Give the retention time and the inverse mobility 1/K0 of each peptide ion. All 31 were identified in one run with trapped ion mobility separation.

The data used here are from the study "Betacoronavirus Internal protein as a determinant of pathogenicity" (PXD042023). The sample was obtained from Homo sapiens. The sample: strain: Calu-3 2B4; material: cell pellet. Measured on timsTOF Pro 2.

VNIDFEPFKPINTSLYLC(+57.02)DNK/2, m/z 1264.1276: 47.6 min, 1/K0 1.341
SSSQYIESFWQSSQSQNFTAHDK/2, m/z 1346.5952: 39.6 min, 1/K0 1.367
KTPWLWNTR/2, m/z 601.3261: 30.1 min, 1/K0 0.918
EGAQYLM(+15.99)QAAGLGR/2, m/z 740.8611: 31.8 min, 1/K0 0.994
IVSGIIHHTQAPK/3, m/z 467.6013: 14.2 min, 1/K0 0.778
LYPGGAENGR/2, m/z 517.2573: 23.1 min, 1/K0 0.843
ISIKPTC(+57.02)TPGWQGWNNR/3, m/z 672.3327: 34.8 min, 1/K0 0.854
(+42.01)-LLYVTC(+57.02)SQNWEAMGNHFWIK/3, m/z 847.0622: 47.0 min, 1/K0 0.954
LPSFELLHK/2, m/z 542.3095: 35.3 min, 1/K0 0.868
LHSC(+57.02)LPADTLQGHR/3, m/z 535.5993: 18.7 min, 1/K0 0.808
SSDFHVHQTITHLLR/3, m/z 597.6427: 27.8 min, 1/K0 0.867
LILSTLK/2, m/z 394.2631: 29.8 min, 1/K0 0.772
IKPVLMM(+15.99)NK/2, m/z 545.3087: 16.6 min, 1/K0 0.865
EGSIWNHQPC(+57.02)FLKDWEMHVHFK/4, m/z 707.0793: 41.7 min, 1/K0 0.929
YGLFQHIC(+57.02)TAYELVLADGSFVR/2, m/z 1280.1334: 52.8 min, 1/K0 1.358
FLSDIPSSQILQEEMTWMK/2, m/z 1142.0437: 53.0 min, 1/K0 1.257
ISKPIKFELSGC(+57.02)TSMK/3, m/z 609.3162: 27.2 min, 1/K0 0.875
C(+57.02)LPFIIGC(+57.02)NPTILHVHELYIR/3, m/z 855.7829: 47.4 min, 1/K0 1.048
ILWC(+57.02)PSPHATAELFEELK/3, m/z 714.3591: 47.7 min, 1/K0 0.886
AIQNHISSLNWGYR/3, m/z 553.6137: 32.2 min, 1/K0 0.802
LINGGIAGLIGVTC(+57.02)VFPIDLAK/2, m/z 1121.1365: 56.5 min, 1/K0 1.292
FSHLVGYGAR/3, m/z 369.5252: 18.9 min, 1/K0 0.735
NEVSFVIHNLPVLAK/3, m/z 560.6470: 44.6 min, 1/K0 0.842
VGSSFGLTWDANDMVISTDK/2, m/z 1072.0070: 47.2 min, 1/K0 1.213
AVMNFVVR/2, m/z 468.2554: 32.4 min, 1/K0 0.819
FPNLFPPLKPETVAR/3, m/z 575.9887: 43.4 min, 1/K0 0.883
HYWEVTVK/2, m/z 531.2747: 22.9 min, 1/K0 0.851
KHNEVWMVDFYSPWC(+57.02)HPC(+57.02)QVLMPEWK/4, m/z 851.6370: 48.4 min, 1/K0 1.022
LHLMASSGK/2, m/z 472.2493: 12.7 min, 1/K0 0.805
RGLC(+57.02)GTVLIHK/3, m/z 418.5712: 17.4 min, 1/K0 0.746
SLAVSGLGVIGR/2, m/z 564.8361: 38.4 min, 1/K0 0.902